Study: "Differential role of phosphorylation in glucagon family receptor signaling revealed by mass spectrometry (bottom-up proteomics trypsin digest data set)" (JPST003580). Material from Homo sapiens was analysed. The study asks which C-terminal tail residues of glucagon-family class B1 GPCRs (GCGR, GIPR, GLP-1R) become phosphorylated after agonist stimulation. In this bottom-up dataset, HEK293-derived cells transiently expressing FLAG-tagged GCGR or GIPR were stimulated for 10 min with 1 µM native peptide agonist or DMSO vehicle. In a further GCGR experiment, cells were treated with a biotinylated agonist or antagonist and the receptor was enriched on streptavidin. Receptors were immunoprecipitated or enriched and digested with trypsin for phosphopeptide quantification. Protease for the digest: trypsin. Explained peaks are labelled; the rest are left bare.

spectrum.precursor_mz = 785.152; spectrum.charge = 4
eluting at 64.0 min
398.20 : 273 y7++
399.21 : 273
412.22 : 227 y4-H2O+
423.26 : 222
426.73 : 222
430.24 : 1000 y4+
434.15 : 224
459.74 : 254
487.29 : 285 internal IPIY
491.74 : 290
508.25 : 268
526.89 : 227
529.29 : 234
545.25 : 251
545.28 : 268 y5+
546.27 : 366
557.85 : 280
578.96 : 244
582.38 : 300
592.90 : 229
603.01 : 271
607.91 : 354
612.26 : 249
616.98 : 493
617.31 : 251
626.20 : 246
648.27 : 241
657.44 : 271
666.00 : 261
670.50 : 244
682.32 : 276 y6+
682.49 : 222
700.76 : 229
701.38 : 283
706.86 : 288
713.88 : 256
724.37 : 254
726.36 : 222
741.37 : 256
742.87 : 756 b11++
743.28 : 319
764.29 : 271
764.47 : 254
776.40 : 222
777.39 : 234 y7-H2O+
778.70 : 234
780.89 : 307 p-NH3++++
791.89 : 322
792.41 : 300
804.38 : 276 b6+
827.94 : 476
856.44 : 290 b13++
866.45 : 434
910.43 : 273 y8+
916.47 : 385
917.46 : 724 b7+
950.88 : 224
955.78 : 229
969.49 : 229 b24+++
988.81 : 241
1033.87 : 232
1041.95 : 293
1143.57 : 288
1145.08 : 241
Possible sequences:
1. EREEFLIPIYH(+57.02)QVAVQFADLHDTPGR [40%]
2. other [60%]
Precursor neutral mass: 3136.579 Da